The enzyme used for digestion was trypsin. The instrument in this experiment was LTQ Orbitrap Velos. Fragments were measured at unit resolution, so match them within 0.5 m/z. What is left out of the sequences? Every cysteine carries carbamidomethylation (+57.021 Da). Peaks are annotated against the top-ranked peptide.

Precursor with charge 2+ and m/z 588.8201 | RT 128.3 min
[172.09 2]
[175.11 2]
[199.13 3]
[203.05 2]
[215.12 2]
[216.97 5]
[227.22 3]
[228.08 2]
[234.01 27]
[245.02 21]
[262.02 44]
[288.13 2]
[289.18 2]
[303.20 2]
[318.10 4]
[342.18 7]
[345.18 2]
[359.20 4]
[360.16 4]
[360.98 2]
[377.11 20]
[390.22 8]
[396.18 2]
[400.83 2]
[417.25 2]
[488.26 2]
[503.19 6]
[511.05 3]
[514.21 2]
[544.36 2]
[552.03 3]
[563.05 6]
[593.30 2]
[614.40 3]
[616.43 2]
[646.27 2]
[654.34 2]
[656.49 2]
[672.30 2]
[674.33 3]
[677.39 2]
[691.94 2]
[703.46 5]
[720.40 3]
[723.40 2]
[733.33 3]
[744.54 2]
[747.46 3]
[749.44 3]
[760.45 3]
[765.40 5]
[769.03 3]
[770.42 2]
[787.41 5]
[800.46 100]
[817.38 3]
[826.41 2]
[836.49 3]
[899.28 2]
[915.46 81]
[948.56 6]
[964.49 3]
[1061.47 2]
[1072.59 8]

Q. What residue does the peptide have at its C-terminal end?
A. K, lysine.

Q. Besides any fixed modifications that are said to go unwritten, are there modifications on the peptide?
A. No, none to report.

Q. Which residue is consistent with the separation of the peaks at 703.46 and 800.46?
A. gap=97.00; residue=proline (P); residue mass=97.05

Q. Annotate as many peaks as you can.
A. 390.22 y4 | 703.46 y7 +SIL | 800.46 y8 +P | 400.83 y8++ | 915.46 y9 +D | 262.02 b2 +NF | 377.11 b3 +D | 674.33 b6 +PSI | 787.41 b7 +L | 245.02 b2-NH3 | 359.20 b3-H2O | 360.16 b3-NH3 | 770.42 b7-NH3 | 826.41 b8-H2O | 234.01 a2

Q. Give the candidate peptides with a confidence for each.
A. {"NFDPSILGSVK": "almost certain, 99%"}

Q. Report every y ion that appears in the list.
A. y4, y7, y8 and y9.

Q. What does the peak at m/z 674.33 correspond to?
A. Identity of m/z 674.33: b6 - the first 6 residues (NFDPSI), charge 1+.

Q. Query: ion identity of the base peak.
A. Identity of m/z 800.46: y8 - the last 8 residues (PSILGSVK), charge 1+.

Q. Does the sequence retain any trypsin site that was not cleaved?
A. Missed cleavages: none.